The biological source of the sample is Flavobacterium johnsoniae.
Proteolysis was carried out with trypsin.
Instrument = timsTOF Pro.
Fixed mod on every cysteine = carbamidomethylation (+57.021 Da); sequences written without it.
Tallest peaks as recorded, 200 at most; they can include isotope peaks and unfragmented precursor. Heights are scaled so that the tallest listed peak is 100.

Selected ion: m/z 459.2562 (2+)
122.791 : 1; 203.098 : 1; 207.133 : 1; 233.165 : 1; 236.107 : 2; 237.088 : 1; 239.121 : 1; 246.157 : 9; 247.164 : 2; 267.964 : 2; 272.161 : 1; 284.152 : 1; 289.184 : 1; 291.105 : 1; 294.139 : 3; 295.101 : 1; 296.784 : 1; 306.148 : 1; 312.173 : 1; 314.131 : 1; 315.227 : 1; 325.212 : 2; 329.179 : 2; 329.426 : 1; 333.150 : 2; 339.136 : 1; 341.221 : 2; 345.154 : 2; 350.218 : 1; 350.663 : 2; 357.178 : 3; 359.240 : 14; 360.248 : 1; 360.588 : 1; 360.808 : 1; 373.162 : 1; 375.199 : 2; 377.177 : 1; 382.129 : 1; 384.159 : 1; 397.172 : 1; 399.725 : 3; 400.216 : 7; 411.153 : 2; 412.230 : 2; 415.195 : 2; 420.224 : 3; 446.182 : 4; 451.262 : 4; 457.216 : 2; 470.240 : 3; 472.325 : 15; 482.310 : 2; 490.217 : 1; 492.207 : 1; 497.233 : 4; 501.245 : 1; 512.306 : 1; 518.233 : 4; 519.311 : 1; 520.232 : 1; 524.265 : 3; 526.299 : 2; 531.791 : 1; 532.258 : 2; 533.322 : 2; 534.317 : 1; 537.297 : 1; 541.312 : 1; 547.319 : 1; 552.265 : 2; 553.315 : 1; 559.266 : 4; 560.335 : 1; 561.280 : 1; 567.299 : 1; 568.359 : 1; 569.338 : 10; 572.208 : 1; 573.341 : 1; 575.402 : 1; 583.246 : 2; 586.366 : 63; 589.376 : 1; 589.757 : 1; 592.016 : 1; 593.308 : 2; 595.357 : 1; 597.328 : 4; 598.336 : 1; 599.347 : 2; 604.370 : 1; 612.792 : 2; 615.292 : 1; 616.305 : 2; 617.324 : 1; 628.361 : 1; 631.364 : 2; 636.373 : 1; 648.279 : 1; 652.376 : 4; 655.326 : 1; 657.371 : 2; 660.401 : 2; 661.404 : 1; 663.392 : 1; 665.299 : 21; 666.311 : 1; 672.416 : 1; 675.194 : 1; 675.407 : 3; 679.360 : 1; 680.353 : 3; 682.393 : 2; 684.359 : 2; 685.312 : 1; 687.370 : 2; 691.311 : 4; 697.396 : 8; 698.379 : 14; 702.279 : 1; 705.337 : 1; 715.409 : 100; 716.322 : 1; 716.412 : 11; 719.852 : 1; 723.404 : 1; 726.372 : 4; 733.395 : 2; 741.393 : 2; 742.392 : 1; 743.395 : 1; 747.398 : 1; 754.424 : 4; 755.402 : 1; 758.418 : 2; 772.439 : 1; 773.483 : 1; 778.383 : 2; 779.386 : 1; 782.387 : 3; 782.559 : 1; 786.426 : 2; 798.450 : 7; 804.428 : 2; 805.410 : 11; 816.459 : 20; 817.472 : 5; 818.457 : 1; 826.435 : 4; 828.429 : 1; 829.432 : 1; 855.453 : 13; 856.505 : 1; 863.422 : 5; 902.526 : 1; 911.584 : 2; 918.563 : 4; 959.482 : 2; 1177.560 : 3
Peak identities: 246.157 = y2 +AR | 359.240 = y3 +I | 472.325 = y4 +L | 586.366 = y5 +N | 715.409 = y6 +E | 816.459 = y7 +T | 446.182 = b4 | 559.266 = b5 +L | 569.338 = y5-NH3 | 697.396 = y6-H2O | 698.379 = y6-NH3 | 798.450 = y7-H2O | 399.725 = y7-H2O 2+ | 400.216 = y7-NH3 2+ | 314.131 = b3-H2O | 655.326 = b6-NH3 | 726.372 = b7-NH3 | 341.221 = int. NLI | 357.178 = int. ENL | 716.412 = y6 isotope
Match: TTENLIAR (prob. 99%)
PTMs: none; Chemical formula: C38H68N12O14; Calculated mass: 916.4978 Da; Explained intensity: 54%; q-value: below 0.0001; Species: Flavobacterium johnsoniae; Measured neutral mass: 916.498 Da; Order not fixed by the main ion series: A7-R8